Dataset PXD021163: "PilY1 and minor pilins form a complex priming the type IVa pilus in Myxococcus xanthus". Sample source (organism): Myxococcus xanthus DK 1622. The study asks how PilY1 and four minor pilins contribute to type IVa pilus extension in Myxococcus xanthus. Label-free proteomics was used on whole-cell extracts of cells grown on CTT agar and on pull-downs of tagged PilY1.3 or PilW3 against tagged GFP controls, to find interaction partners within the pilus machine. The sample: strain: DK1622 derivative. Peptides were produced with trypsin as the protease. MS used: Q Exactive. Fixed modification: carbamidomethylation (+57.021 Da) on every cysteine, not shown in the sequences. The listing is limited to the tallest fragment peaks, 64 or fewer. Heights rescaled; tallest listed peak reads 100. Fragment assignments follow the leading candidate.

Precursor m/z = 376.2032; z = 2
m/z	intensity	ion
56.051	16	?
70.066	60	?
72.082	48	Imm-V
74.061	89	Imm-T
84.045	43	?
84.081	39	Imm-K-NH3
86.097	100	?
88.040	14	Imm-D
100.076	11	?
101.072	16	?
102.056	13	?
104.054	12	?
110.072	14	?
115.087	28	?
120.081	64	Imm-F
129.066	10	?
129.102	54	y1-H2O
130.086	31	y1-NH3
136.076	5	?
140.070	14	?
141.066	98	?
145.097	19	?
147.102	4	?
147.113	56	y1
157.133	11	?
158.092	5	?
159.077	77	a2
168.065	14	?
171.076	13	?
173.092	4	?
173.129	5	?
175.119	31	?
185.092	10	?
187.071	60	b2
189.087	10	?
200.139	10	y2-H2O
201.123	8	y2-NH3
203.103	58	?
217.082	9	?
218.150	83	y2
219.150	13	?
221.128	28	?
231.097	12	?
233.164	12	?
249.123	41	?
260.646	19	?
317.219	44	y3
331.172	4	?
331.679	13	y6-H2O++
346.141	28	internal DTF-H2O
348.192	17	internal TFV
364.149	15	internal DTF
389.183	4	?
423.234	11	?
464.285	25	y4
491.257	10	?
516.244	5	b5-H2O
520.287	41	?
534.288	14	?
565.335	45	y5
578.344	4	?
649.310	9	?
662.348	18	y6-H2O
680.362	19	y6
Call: ADTFVAK (prob. 0.99)
Modifications: none
Share of listed intensity explained: 50%
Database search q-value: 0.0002
Observed mass: 750.392 Da
Order not fixed by the main ion series: none